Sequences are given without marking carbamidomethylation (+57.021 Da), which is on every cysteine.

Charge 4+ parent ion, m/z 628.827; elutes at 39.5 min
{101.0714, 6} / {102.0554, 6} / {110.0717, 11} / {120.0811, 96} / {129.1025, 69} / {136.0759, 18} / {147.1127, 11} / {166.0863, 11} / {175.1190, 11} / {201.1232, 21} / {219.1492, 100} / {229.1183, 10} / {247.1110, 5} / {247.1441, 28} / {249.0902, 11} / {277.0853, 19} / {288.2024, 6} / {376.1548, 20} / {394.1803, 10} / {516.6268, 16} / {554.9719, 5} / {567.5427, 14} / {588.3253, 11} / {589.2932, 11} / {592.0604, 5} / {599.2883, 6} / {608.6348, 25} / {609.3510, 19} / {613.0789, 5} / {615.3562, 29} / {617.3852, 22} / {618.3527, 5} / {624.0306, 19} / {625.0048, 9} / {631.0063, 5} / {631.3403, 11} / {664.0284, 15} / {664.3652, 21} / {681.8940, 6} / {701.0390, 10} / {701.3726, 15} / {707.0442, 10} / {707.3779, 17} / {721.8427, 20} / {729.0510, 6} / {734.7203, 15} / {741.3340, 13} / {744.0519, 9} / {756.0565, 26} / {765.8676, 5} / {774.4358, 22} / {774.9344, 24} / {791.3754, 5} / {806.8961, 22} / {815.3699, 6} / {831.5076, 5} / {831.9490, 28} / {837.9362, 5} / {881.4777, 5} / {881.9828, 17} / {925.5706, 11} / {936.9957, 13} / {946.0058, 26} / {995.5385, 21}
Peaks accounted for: [(147.11, "y1 +K"), (831.51, "y8"), (681.89, "y13^2+"), (774.44, "y15^2+ +GQ"), (516.63, "y15^3+"), (831.95, "y16^2+ +D"), (554.97, "y16^3+"), (881.48, "y17^2+ +V"), (946.01, "y18^2+ +E"), (631.01, "y18^3+"), (995.54, "y19^2+ +V"), (664.03, "y19^3+"), (707.04, "y20^3+ +E"), (756.06, "y21^3+ +M[Oxidation]"), (592.06, "y22^4+ +V"), (247.14, "b2 +FV"), (394.18, "b3 +M[Oxidation]"), (129.10, "y1-H2O"), (201.12, "y2-NH3"), (937.00, "y18-H2O^2+"), (219.15, "a2"), (229.12, "int(EV)"), (247.11, "int(VM[Oxidation])"), (249.09, "int(M[Oxidation]E-CO)"), (277.09, "int(M[Oxidation]E)"), (376.15, "int(VM[Oxidation]E)"), (101.07, "immonium Q"), (102.06, "immonium E"), (120.08, "immonium F"), (631.34, "y18^3+ iso1"), (664.37, "y19^3+ iso1"), (707.38, "y20^3+ iso1"), (774.93, "y15^2+ iso1")]
Hits:
#1 FVM[Oxidation]EVEVDGQKFQGAGSNKKVAK (prob. 90%)
Mods: oxidation on M3; Monoisotopic mass: 2511.2792 Da; Bonds covered: 11 of 22; Precursor neutral mass: 2511.279 Da; Order not fixed by the main ion series: G9-Q10, K11-A15, G16-A22

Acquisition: Taxonomy: Homo sapiens. Sample conditions: strain: K562; material: nuclear fraction; extract: total protein; method: nanoLC-MS/MS Q Exactive Plus, data-dependent; fraction: unfractionated. Protein cleavage by trypsin. Precursors were fragmented using HCD.